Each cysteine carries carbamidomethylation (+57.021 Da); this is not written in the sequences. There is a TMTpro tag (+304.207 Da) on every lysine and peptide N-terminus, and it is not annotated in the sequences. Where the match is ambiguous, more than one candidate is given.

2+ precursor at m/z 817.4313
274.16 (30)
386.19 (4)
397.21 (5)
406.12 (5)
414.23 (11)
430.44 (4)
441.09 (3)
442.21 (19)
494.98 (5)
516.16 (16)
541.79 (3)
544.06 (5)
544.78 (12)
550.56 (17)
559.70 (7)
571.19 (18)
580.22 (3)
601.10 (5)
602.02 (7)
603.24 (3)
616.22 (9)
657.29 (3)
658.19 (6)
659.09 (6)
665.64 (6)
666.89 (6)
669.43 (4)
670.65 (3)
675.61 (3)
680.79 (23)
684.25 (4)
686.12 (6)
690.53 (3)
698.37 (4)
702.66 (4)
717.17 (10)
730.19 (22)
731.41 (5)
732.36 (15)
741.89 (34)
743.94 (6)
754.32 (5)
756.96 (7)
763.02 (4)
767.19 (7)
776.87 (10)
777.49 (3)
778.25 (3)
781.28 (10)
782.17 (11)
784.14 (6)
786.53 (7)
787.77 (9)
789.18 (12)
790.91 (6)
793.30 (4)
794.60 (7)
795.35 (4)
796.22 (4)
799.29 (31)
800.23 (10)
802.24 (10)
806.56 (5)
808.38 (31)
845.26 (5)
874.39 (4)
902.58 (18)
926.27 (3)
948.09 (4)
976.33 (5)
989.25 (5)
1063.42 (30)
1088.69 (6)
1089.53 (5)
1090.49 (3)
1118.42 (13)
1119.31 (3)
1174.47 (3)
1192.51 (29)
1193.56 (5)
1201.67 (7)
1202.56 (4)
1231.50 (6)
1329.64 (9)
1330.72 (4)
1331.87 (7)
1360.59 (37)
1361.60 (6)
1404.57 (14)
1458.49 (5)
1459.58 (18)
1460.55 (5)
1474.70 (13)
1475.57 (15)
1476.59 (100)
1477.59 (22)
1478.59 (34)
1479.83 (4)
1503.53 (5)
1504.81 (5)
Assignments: 274.16 -> y2, 516.16 -> y4, 732.36 -> y6, 976.33 -> y8, 1063.42 -> y9, 1192.51 -> y10, 442.21 -> b1, 571.19 -> b2, 658.19 -> b3, 789.18 -> b4, 1118.42 -> b7, 1231.50 -> b8, 616.22 -> b8 2+, 1360.59 -> b9, 680.79 -> b9 2+, 1459.58 -> b10, 730.19 -> b10 2+, 386.19 -> y3-NH3, 1174.47 -> y10-H2O, 414.23 -> a1, 874.39 -> a5, 808.38 -> p-H2O 2+, 1119.31 -> b7 M+1, 1193.56 -> y10 M+1, 1361.60 -> b9 M+1, 1460.55 -> b10 M+1
Best candidate: HESMISELEVR
Match probability: 0.99
Could also be: none
PTMs: only the fixed ones | Formula: C63[13C]7H117N17[15N]2O23S | Mass error: +0.9 ppm | Intensity explained: 37% | Protein: Myosin-11 (MYH11, P35749) | Location: 1032-1042 | Organism: Homo sapiens | Measured neutral mass: 1632.848 Da | Order not fixed by the main ion series: S6-E7

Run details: The material is from Homo sapiens. Enzyme: trypsin. Spectra were recorded on Orbitrap Fusion Lumos using CID fragmentation. MS2 resolution: low (0.5 m/z tolerance).